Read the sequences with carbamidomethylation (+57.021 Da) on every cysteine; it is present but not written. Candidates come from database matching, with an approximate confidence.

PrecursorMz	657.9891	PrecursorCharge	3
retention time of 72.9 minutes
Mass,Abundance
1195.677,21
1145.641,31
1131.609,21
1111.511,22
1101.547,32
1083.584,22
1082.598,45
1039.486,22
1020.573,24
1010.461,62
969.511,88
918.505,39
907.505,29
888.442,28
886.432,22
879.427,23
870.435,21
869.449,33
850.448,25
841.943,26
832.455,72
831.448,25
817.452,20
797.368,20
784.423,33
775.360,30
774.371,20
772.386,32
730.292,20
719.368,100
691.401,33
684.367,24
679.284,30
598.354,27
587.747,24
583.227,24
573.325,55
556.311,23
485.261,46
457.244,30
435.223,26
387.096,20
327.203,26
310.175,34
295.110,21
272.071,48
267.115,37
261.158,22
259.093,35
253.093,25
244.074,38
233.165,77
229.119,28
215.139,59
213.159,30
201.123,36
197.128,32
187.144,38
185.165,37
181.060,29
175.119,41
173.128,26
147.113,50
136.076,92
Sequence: ECDGESVIIHISSLAGER (confidence 99%)
Chemical formula: C81H134N24O31S; Calculated mass: 1970.9368 Da; Error: +4.4 ppm; Explained intensity: 27%; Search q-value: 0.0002
Identified fragments: 175.119: y1+, 719.368: y7+, 832.455: y8+, 969.511: y9+, 485.261: y9++, 1082.598: y10+, 1195.677: y11+, 598.354: y11++, 691.401: y13++, 784.423: y15++, 841.943: y16++, 272.071: b2-H2O+, 387.096: b3-H2O+

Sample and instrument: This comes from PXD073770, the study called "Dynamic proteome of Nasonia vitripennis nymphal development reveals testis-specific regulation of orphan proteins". Sample from Nasonia vitripennis. Protease for the digest: trypsin. Run on Q Exactive HF.